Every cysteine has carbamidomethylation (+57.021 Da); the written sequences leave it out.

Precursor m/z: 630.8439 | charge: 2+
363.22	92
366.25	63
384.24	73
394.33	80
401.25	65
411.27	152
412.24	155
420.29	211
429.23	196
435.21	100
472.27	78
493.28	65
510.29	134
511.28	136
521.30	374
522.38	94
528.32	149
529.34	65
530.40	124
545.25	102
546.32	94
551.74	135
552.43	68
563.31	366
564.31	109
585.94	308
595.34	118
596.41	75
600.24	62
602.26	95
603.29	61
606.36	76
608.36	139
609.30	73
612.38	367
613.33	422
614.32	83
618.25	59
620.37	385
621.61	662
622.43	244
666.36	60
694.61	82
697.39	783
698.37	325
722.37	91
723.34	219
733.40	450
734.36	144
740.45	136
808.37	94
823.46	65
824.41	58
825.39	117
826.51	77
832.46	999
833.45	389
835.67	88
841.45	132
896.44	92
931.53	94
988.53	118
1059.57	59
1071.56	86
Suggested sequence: SANGVVLVTGDTK 99%
Modifications: none | Elemental formula: C53H93N15O20 | Calculated mass: 1259.6721 Da | Precursor mass error: +0.9 ppm | Share of listed intensity explained: 51% | Backbone bonds with an ion: 8 of 12 | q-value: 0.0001
Fragment annotation:
363.22	92 <y3>
366.25	63 <?>
384.24	73 <?>
394.33	80 <?>
401.25	65 <a5>
411.27	152 <b5-H2O>
412.24	155 <b5-NH3>
420.29	211 <y4>
429.23	196 <b5>
435.21	100 <?>
472.27	78 <?>
493.28	65 <?>
510.29	134 <b6-H2O>
511.28	136 <b6-NH3>
521.30	374 <y5>
522.38	94 <y5 M+1>
528.32	149 <b6>
529.34	65 <b6 M+1>
530.40	124 <?>
545.25	102 <?>
546.32	94 <?>
551.74	135 <?>
552.43	68 <?>
563.31	366 <?>
564.31	109 <?>
585.94	308 <?>
595.34	118 <?>
596.41	75 <?>
600.24	62 <?>
602.26	95 <?>
603.29	61 <?>
606.36	76 <?>
608.36	139 <?>
609.30	73 <?>
612.38	367 <?>
613.33	422 <?>
614.32	83 <?>
618.25	59 <?>
620.37	385 <y6>
621.61	662 <p-H2O 2+>
622.43	244 <?>
666.36	60 <?>
694.61	82 <?>
697.39	783 <?>
698.37	325 <?>
722.37	91 <b8-H2O>
723.34	219 <b8-NH3>
733.40	450 <y7>
734.36	144 <y7 M+1>
740.45	136 <b8>
808.37	94 <?>
823.46	65 <b9-H2O>
824.41	58 <?>
825.39	117 <?>
826.51	77 <?>
832.46	999 <y8>
833.45	389 <y8 M+1>
835.67	88 <?>
841.45	132 <b9>
896.44	92 <?>
931.53	94 <y9>
988.53	118 <y10>
1059.57	59 <?>
1071.56	86 <?>

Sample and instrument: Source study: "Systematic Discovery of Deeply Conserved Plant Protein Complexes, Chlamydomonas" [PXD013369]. Organism: Chlamydomonas reinhardtii. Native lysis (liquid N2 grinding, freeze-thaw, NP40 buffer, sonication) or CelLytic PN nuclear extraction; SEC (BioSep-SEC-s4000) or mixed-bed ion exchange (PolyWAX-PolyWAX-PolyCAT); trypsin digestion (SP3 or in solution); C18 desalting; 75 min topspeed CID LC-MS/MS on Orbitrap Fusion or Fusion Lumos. Experimental condition: run type: fraction series; material: whole cells; fraction: 50. Enzyme used for proteolysis: trypsin. Fragmentation: CID. Fragments were measured at unit resolution, so match them within 0.5 m/z.